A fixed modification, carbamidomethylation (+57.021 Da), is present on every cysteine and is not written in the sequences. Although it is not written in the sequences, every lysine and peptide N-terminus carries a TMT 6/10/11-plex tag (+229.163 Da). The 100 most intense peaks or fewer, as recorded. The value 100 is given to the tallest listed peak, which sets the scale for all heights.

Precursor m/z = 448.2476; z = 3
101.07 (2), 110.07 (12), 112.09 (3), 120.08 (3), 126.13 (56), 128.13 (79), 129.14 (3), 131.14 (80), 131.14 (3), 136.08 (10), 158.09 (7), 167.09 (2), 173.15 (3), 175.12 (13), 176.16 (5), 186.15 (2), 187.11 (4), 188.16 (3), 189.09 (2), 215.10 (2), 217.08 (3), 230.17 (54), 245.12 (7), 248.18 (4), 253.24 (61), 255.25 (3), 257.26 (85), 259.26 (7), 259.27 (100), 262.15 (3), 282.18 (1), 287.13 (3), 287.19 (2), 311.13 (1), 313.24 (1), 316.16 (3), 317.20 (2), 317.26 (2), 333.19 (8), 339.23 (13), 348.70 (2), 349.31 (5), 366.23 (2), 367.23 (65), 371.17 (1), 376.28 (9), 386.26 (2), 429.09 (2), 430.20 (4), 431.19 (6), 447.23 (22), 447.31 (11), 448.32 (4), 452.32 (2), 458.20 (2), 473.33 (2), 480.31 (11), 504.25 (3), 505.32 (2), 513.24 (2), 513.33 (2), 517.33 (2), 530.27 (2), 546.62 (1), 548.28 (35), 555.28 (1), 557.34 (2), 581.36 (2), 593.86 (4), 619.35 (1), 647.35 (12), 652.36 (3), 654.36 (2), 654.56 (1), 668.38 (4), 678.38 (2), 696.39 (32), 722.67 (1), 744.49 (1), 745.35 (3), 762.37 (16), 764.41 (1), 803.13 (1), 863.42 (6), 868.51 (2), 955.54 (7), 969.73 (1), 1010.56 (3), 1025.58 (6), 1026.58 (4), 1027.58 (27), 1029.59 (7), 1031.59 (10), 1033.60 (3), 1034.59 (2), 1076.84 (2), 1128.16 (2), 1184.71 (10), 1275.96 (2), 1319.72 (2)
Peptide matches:
#1 HITDVTNASR (confident)
Modified residues: only the fixed ones | Elemental formula: C53[13C]4H96N17[15N]O19 | Calculated monoisotopic mass: 1341.7204 Da | Mass error: +0.4 ppm | Share of listed intensity explained: 52% | Backbone bonds with an ion: 8 of 9 | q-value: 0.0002 | Protein: Probable glycerol kinase (MGAL_10B049513, A0A8B6GWM4) | Measured neutral mass: 1341.721 Da | Residues the ladder does not order: T6-N7
Annotation: immonium H (110.07) | immonium R-NH3 (112.09) | tag reporter (126.13) | tag reporter (128.13) | tag reporter (129.14) | tag reporter (131.14) | tag reporter (131.14) | y1-NH3+ (158.09) | y1+ (175.12) | cleaved tag (230.17) | y2-NH3+ (245.12) | y2+ (262.15) | b3-H2O++ (282.18) | internal TNA (287.13) | y3-NH3+ (316.16) | y3+ (333.19) | a1+ (339.23) | b4++ (348.70) | b1+ (367.23) | y4-NH3+ (430.20) | a2+ (452.32) | b2+ (480.31) | y5-H2O+ (530.27) | y5+ (548.28) | b3+ (581.36) | y6+ (647.35) | b4-H2O+ (678.38) | b4+ (696.39) | y7-NH3+ (745.35) | y7+ (762.37) | y8+ (863.42)

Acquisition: The analysed material came from Mytilus galloprovincialis. Sample conditions: run type: fraction series; material: gills; mixed conditions: control, solvent control (acetone) and TDCPP 10 µg/L at 7 and 28 days; extract: high pH reversed-phase peptide fraction; fraction: fraction 7. Proteolytic enzyme: trypsin. Analysis was carried out on LTQ Orbitrap Elite.